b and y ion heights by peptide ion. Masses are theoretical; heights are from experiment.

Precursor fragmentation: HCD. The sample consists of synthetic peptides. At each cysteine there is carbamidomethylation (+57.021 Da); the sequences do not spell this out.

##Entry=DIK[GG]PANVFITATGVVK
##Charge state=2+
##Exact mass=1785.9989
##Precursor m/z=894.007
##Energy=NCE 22
mass	relative abundance	Annotation
229.1183	20	b2
402.2711	10	y4
471.2562	769	b3
503.3188	10	y5
639.3461	20	b5
658.8823	50	y13²⁺
675.4036	30	y7
753.3890	20	b6
771.4197	30	b14²⁺
779.9512	490	y14²⁺
788.4876	20	y8
836.4932	50	y15²⁺
852.4574	40	b7
935.5560	80	y9
1034.6245	40	y10
1112.6099	20	b9
1148.6674	30	y11
1316.7573	999	y13

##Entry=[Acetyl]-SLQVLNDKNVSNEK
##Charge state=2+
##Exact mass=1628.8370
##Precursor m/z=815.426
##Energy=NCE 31
mass	relative abundance	Annotation
147.1128	120	y1
243.1339	250	b2
276.1554	90	y2
371.1925	999	b3
390.1983	150	y3
409.7220	10	y7²⁺
470.2609	619	b4
477.2303	350	y4
524.2569	50	y9²⁺
576.2988	120	y5
580.7990	180	y10²⁺
583.3450	100	b5
630.3331	190	y11²⁺
690.3417	220	y6
694.3624	160	y12²⁺
742.3730	30	b13²⁺
750.9045	130	y13²⁺
812.4149	30	b7
818.4366	230	y7
933.4636	180	y8
940.5098	10	b8
1047.5065	470	y9
1054.5527	70	b9
1153.6212	90	b10
1160.5906	649	y10
1240.6532	20	b11
1259.6591	340	y11
1354.6962	30	b12
1387.7175	50	y12
1483.7388	20	b13

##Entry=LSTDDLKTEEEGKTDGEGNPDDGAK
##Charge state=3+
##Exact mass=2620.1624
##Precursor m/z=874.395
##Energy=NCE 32
mass	relative abundance	Annotation
147.1128	280	y1
201.1234	380	b2
218.1499	120	y2
275.1714	829	y3
390.1983	579	y4
417.1980	140	b4
505.2253	90	y5
532.2249	380	b5
588.2442	40	y12²⁺
602.2780	999	y6
645.3090	120	b6
652.2917	160	y13²⁺
680.8024	260	y14²⁺
716.3210	160	y7
723.8516	70	b13²⁺
745.3237	90	y15²⁺
773.3424	519	y8
809.8450	110	y16²⁺
831.8889	250	b15²⁺
860.3996	70	b16²⁺
902.3850	160	y9
924.8901	460	y18²⁺
959.4065	799	y10
988.9376	390	y19²⁺
1003.4942	70	b9
1010.4531	120	b19²⁺
1045.4796	210	y20²⁺
1074.4335	509	y11
1102.9932	130	y21²⁺
1116.4929	90	b21²⁺
1132.5369	130	b10
1160.5066	110	y22²⁺
1174.0065	60	b22²⁺
1175.4811	699	y12
1202.5172	140	b23²⁺
1211.0304	220	y23²⁺
1238.0358	50	b24²⁺
1254.5464	240	y24²⁺
1261.5795	110	b11
1318.6008	100	b12
1360.5975	100	y14
1489.6401	50	y15

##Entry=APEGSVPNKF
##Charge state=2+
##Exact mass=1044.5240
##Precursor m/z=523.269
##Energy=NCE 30
mass	relative abundance	Annotation
166.0863	174	y1
169.0972	244	b2
294.1812	116	y2
298.1397	105	b3
355.1612	58	b4
408.2242	35	y3
440.7298	46	b9²⁺
442.1932	46	b5
487.7507	999	y9²⁺
505.2769	616	y4
541.2617	186	b6
604.3453	58	y5
691.3774	46	y6
748.3988	267	y7
752.3574	58	b8
877.4414	290	y8
880.4523	23	b9
974.4942	46	y9

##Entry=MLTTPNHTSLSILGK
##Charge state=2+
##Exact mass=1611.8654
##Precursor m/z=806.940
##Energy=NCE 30
mass	relative abundance	Annotation
147.1128	230	y1
204.1343	639	y2
245.1318	420	b2
317.2183	460	y3
346.1795	180	b3
430.3024	60	y4
447.2272	70	b4
478.2822	60	y9²⁺
517.3344	100	y5
583.8300	679	y11²⁺
592.2924	70	b11²⁺
630.4185	20	y6
634.3539	360	y12²⁺
684.8777	310	y13²⁺
717.4505	130	y7
741.4197	160	y14²⁺
795.3818	70	b7
818.4982	210	y8
896.4294	60	b8
955.5571	160	y9
983.4615	20	b9
1069.6000	60	y10
1096.5455	90	b10
1166.6528	999	y11
1183.5776	190	b11
1267.7004	130	y12
1296.6616	190	b12
1368.7482	170	y13
1409.7457	170	b13
1466.7672	70	b14

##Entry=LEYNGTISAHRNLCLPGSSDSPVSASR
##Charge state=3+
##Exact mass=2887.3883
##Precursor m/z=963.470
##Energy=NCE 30
mass	relative abundance	Annotation
175.1190	41	y1
243.1339	285	b2
406.1973	61	b3
420.2201	41	y4
520.2402	20	b4
573.7729	408	y12²⁺
616.3413	102	y6
630.3149	41	y13²⁺
678.8364	61	b12²⁺
703.3734	367	y7
735.3784	122	b13²⁺
815.3937	408	b14²⁺
818.4003	102	y8
871.9358	367	b15²⁺
901.9443	122	y17²⁺
905.4323	82	y9
948.9729	41	b17²⁺
949.4625	41	b9
970.4738	224	y18²⁺
992.4644	82	y10
1005.9923	163	y19²⁺
1049.4858	652	y11
1086.5215	41	b10
1093.5184	41	b20²⁺
1106.0504	265	y21²⁺
1146.5386	999	y12
1156.5742	143	y22²⁺
1185.0850	285	y23²⁺
1185.5608	285	b22²⁺
1242.1064	224	y24²⁺
1242.6226	285	b11
1259.6227	102	y13
1323.6381	184	y25²⁺
1388.1594	20	y26²⁺
1419.6533	41	y14
1742.8643	20	b15

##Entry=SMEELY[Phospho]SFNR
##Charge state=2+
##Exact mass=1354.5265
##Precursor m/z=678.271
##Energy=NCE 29
mass	relative abundance	Annotation
175.1190	170	y1
219.0798	480	b2
289.1619	120	y2
348.1224	210	b3
436.2303	110	y3
440.1917	330	y6²⁺
477.1650	180	b4
504.7130	30	y7²⁺
523.2623	529	y4
590.2490	20	b5
766.2920	999	y5
879.3760	819	y6
1008.4186	370	y7
1137.4612	599	y8

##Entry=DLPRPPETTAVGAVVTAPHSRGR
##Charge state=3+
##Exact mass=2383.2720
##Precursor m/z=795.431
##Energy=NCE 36
mass	relative abundance	Annotation
175.1190	250	y1
229.1183	100	b2
232.1404	50	y2
355.1963	300	y6²⁺
390.7148	150	y7²⁺
441.2386	150	y8²⁺
482.2722	400	b4
490.7729	50	y9²⁺
504.2614	150	b9²⁺
539.7800	250	b10²⁺
575.8256	100	y11²⁺
589.3142	150	b11²⁺
604.3364	150	y12²⁺
617.8250	350	b12²⁺
653.3435	250	b13²⁺
702.8777	100	b14²⁺
709.3853	350	y6
780.4224	200	y7
790.4368	200	y16²⁺
805.4203	100	b7
854.9581	100	y17²⁺
881.4700	200	y8
903.4845	300	y18²⁺
952.0109	999	y19²⁺
980.5385	150	y9
1007.5156	100	b9
1078.5527	250	b10
1207.6654	100	y12
1305.6797	100	b13

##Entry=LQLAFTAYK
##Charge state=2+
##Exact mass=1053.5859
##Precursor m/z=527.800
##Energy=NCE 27
mass	relative abundance	Annotation
147.1128	30	y1
242.1499	839	b2
310.1761	50	y2
355.2340	110	b3
381.2133	40	y3
426.2711	20	b4
471.2582	50	y8²⁺
482.2609	70	y4
629.3293	120	y5
700.3665	330	y6
813.4505	999	y7
941.5091	60	y8

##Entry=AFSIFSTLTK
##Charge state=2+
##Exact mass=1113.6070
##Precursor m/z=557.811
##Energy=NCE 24
mass	relative abundance	Annotation
147.1128	30	y1
219.1128	470	b2
248.1605	40	y2
306.1448	210	b3
348.7000	10	y6²⁺
361.2445	20	y3
405.2420	20	y7²⁺
419.2289	40	b4
448.7580	30	y8²⁺
462.2922	40	y4
522.2922	60	y9²⁺
549.3243	220	y5
696.3926	709	y6
809.4767	200	y7
896.5088	999	y8
1043.5771	10	y9